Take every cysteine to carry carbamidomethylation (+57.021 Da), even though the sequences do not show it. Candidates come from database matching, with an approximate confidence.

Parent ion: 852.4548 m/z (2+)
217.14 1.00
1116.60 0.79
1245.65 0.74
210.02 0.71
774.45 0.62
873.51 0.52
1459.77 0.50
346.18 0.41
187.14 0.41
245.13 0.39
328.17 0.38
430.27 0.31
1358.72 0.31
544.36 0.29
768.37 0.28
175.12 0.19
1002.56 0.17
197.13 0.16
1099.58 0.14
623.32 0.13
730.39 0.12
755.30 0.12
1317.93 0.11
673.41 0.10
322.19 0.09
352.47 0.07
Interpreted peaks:
ion	m/z
y(1)+	175.12
a(2)+	217.14
b(2)+	245.13
b(3)-H2O+	328.17
b(3)+	346.18
y(4)+	544.36
y(10)++	623.32
y(5)+	673.41
y(12)++	730.39
y(6)+	774.45
y(7)+	873.51
y(8)+	1002.56
y(9)-NH3+	1099.58
y(9)+	1116.60
y(10)+	1245.65
y(11)+	1358.72
y(12)+	1459.77
Suggested sequence: MITLENEVTELQKR (firm)
Formula: C72H126N20O25S
Calculated monoisotopic mass: 1702.8924 Da
Share of listed intensity explained: 75%
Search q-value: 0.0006
From protein: Leucine-rich repeat-containing protein DDB_G0290503 isoform X1 (LOC106569441, A0ABM3CUI0)
Neutral mass: 1702.895 Da
Peptide ends: one end was not made by the enzyme
Stretches of unproven order: M1-I2, L11-K13

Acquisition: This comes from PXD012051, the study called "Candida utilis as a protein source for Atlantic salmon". Sampled organism(s): Salmo salar. Digest: trypsin. Instrument of acquisition: Q Exactive.